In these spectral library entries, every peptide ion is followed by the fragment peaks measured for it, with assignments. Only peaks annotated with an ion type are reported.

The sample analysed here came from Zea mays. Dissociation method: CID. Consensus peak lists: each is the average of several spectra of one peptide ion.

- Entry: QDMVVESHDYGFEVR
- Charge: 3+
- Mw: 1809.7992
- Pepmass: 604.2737
(274.183) 9 y2
(358.102) 11 b3-17
(457.167) 15 b4-17
(511.729) 19 y8^2
(555.246) 27 y9^2
(598.260) 66 prec-18^3
(607.311) 29 y5
(610.760) 22 y10-18^2
(619.767) 36 y10^2
(660.294) 11 y11-18^2
(669.298) 100 y11^2
(718.833) 38 y12^2
(770.372) 39 y6
(784.351) 27 y13^2
(841.867) 18 y14^2
(885.397) 47 y7
(1022.454) 10 y8
(1109.488) 12 y9
ID confidence: 99%